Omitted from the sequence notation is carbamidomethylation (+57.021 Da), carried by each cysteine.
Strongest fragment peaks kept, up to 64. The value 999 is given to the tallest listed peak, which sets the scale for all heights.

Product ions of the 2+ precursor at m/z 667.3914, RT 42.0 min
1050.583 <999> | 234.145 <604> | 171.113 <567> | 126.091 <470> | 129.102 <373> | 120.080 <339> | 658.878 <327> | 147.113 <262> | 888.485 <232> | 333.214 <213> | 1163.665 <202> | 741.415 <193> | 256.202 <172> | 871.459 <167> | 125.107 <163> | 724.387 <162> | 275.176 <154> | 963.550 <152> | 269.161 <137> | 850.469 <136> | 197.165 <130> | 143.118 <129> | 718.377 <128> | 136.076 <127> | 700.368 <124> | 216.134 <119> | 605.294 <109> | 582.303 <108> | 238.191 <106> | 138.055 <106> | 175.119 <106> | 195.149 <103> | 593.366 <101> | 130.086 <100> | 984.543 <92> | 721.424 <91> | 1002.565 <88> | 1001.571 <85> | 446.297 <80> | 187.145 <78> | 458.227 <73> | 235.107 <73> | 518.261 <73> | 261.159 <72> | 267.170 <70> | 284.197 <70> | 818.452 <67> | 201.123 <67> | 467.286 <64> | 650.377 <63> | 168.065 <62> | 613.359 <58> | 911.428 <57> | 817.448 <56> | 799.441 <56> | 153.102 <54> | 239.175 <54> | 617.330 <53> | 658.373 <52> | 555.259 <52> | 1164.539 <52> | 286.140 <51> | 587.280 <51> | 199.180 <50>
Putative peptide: [Acetyl]-KISLEQFLVSK - probable, 90%
PTMs: acetylation on the N-terminus
Precursor mass error: +2.2 ppm
Bond coverage: 10 of 10
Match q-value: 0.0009
Neutral mass: 1332.768 Da
Order taken from the database: none
Identified fragments:
120.080 → imm. F
129.102 → y1-H2O
130.086 → y1-NH3
143.118 → a1
147.113 → y1
171.113 → b1
201.123 → int IS
216.134 → y2-H2O
234.145 → y2
256.202 → a2
261.159 → int FL
267.170 → b2-NH3
284.197 → b2
333.214 → y3
446.297 → y4
458.227 → int SLEQ
467.286 → b4-NH3
518.261 → int LEQF
593.366 → y5
613.359 → b5
658.878 → p-NH3(2+)
721.424 → y6
724.387 → b6-NH3
741.415 → b6
850.469 → y7
871.459 → b7-NH3
888.485 → b7
963.550 → y8
984.543 → b8-NH3
1001.571 → b8
1002.565 → b8 M+1
1050.583 → y9
1163.665 → y10

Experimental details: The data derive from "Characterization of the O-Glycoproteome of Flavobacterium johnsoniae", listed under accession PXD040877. Species: Flavobacterium johnsoniae UW101. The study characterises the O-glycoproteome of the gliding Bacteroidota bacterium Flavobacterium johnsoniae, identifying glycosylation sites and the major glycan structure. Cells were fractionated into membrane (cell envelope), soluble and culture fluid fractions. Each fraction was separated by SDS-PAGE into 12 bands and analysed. Conditions of this sample: strain: UW101; extract: SDS-PAGE gel bands, trypsin digest. Peptides were generated by digestion with trypsin. Data acquired on Orbitrap Fusion Lumos.